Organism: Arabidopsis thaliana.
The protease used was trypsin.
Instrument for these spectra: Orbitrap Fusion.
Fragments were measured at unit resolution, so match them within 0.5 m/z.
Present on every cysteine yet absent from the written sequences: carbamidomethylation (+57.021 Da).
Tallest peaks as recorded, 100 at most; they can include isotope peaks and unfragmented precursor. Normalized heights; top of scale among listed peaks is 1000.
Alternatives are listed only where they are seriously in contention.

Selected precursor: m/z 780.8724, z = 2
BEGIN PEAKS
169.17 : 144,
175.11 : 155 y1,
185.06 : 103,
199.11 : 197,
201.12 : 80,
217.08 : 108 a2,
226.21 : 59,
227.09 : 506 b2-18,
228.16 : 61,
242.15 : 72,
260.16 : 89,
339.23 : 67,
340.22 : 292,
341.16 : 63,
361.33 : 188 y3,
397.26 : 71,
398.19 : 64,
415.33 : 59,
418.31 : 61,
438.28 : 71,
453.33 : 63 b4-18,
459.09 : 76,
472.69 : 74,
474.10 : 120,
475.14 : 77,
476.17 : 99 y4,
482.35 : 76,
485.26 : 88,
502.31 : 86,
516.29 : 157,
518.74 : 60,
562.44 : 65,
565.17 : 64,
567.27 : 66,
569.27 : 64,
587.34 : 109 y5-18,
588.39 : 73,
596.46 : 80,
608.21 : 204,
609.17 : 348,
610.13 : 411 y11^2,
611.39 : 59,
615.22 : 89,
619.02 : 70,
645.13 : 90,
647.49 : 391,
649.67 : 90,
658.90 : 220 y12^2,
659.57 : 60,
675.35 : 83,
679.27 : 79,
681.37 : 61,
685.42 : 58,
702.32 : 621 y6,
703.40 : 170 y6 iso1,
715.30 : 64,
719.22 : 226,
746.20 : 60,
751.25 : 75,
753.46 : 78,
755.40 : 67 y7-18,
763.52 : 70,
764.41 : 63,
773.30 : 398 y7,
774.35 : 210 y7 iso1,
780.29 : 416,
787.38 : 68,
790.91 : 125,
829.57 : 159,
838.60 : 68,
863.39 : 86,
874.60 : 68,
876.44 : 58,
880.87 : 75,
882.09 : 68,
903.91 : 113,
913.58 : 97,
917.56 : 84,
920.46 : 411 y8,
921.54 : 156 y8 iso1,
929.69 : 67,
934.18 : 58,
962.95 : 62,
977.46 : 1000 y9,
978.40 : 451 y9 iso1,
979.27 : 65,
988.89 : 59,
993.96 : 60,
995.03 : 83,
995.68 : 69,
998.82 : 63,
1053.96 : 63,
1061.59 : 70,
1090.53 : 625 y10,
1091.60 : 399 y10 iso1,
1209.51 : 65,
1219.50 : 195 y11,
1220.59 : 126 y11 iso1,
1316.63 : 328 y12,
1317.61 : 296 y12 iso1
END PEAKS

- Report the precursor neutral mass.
  1559.730 Da. Working: subtract the proton mass 1.00728 from the m/z, then multiply by 2.

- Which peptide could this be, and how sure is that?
  LMPELGFAPEDADR
Certainty: 0.99